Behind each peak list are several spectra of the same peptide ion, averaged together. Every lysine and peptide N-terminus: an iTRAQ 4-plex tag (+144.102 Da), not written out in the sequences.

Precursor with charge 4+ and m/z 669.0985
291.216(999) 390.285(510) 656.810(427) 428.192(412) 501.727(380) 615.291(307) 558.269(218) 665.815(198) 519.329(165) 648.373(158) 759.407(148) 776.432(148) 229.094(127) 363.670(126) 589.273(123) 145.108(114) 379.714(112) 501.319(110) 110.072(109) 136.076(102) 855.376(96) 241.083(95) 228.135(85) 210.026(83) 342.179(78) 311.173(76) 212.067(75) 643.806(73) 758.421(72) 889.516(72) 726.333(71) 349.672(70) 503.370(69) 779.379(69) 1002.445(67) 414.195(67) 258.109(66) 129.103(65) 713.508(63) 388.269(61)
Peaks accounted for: 110.072 is immonium H; 145.108 is cleaved tag; 228.135 is LN internal; 229.094 is NN internal; 258.109 is QE internal; 291.216 is y1; 342.179 is INN internal; 363.670 is b5^2; 379.714 is y5-H2O^2; 390.285 is y2; 428.192 is b6^2; 501.319 is y3-H2O; 501.727 is b7^2; 519.329 is y3; 558.269 is b8^2; 589.273 is b4; 615.291 is b9^2; 648.373 is y4; 656.810 is b10-H2O^2; 665.815 is b10^2; 726.333 is b5; 758.421 is y5-H2O; 759.407 is y5-NH3; 776.432 is y5; 779.379 is b12^2; 855.376 is b6; 889.516 is y6; 1002.445 is b7
Peptide candidates:
1) SNENHEFLNTINNLIQEEVK - high
Modified residues: only the fixed ones
Calculated mass: 2672.3649 Da
Bond coverage: 14 of 19
Order not fixed by the main ion series: S1-N4, I11-N12, N13-L14

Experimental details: Taxonomy: Plasmodium falciparum. Dissociation method: HCD.